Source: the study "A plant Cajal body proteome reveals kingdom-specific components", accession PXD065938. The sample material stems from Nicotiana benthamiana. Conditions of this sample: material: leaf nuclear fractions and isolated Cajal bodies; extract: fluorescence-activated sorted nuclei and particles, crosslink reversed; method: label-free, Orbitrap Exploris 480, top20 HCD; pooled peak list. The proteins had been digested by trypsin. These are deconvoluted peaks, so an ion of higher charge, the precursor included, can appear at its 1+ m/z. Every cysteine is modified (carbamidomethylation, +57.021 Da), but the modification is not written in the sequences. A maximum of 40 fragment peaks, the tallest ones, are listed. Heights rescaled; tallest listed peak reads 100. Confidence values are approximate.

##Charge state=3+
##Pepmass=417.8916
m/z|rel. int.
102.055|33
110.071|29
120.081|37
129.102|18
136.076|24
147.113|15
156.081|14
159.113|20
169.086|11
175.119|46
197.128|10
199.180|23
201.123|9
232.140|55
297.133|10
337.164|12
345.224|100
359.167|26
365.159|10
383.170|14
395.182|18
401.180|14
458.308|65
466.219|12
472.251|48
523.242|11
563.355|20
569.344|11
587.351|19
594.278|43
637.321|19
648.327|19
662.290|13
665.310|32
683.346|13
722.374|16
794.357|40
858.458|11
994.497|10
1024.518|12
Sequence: AWHAGAAELIGR - confident
Elemental formula: C56H86N18O15
Calculated monoisotopic mass: 1250.6520 Da
Mass error: +0.8 ppm
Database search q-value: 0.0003
Precursor neutral mass: 1250.653 Da
Order not fixed by the main ion series: A1-H3
Annotation: 175.119 (y1), 232.140 (y2), 345.224 (y3), 458.308 (y4), 587.351 (y5), 395.182 (b3), 466.219 (b4), 523.242 (b5), 594.278 (b6), 665.310 (b7), 794.357 (b8), 569.344 (y5-H2O), 637.321 (a7), 337.164 (int HAGA), 102.055 (immonium E), 110.071 (immonium H)